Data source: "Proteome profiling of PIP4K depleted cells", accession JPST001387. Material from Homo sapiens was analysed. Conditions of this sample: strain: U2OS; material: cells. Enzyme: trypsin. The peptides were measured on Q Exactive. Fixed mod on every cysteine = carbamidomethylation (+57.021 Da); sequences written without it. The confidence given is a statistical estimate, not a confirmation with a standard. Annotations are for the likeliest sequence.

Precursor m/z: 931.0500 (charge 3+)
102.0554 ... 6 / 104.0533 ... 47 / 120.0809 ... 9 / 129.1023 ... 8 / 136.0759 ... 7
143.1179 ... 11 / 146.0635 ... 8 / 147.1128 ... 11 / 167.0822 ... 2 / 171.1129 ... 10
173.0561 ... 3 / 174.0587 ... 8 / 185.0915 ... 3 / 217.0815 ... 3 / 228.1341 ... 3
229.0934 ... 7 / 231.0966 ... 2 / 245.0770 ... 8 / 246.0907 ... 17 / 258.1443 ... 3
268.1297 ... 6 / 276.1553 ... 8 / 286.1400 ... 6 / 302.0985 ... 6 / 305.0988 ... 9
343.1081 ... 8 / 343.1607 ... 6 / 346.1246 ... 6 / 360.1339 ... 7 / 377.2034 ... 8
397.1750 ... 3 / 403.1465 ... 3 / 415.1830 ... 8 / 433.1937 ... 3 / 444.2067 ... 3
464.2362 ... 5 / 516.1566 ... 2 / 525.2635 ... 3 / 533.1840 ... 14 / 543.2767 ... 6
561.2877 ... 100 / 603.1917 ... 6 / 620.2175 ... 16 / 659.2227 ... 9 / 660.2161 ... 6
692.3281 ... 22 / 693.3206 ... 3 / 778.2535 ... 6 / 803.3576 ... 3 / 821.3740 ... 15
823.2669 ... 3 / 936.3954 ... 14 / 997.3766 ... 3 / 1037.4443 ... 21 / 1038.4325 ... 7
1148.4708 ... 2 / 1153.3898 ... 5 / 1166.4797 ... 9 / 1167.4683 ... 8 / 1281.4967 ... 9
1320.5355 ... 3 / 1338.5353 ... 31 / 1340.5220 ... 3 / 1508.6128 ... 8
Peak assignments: 147.1128 y1+, 276.1553 y2+, 377.2034 y3+, 464.2362 y4+, 561.2877 y5+, 692.3281 y6+, 821.3740 y7+, 936.3954 y8+, 1037.4443 y9+, 1166.4797 y10+, 1338.5353 y12+, 174.0587 b1+, 305.0988 b2+, 533.1840 b4+, 620.2175 b5+, 1340.5220 b13+, 129.1023 y1-H2O+, 258.1443 y2-H2O+, 543.2767 y5-H2O+, 803.3576 y7-H2O+, 1148.4708 y10-H2O+, 1320.5355 y12-H2O+, 516.1566 b4-NH3+, 603.1917 b5-NH3+, 659.2227 b6-H2O+, 660.2161 b6-NH3+, 823.2669 b7-NH3+, 1153.3898 b11-NH3+, 146.0635 a1+, 143.1179 int. GL-CO, 167.0822 int. PS-H2O, 171.1129 int. GL, 173.0561 int. GD, 185.0915 int. PS, 217.0815 int. TD, 228.1341 int. GLG, 229.0934 int. NN, 231.0966 int. ET, 245.0770 int. DE, 246.0907 int. MN, 286.1400 int. LGD, 302.0985 int. GDE, 343.1607 int. GLGD, 346.1246 int. DET, 360.1339 int. MNN, 403.1465 int. GDET, 415.1830 int. LGDE, 102.0554 imm. E, 104.0533 imm. M, 136.0759 imm. Y
Plausible peptides: {"[Acetyl]-MMNNSGYSDAGLGLGDETDEMPSTEK": "near certain"}
PTMs: acetylation on the N-terminus
Intensity explained: 87%
Bond coverage: 16 of 25
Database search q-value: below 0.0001
Source protein: Filamin-C (FLNC, Q14315)
Order not fixed by the main ion series: G6-G13, G15-D16